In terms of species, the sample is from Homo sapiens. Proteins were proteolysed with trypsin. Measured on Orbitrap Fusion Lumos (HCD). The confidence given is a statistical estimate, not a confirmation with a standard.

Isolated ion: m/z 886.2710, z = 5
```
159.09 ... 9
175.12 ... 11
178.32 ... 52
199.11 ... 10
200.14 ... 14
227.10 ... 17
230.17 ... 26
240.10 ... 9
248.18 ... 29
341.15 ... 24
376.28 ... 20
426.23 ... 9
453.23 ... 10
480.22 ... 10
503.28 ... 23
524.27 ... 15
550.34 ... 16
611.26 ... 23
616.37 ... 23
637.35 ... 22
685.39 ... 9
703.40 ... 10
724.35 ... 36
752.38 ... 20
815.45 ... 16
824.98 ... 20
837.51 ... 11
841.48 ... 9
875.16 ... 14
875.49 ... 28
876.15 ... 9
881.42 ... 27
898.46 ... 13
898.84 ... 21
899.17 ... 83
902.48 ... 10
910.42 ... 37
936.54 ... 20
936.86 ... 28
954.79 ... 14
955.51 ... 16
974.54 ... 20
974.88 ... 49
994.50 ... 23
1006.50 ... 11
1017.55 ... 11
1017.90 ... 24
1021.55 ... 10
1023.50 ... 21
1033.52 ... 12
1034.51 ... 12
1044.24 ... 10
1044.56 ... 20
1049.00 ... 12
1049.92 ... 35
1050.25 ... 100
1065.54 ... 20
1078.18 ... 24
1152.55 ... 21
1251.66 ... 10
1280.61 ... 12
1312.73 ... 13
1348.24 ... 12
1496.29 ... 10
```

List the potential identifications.
NIDHMLWLEQPENIATC(cam)IALRPYPK(tmt)EEVGQYLK(tmt) [99%]

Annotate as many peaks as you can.
mz,ion
159.09,imm. W
200.14,a2
230.17,whole tag
341.15,internal PEN
376.28,y1
480.22,b4
611.26,b5
724.35,b6
824.98,y10++
837.51,y5
841.48,y17+++
875.16,y18+++
875.49,y18+++ iso1
898.84,y19+++
910.42,b7
936.54,y20+++
974.54,y21+++
1017.55,y22+++
1023.50,b8
1049.92,y23+++
1050.25,y23+++ iso1
1152.55,b9
1280.61,b10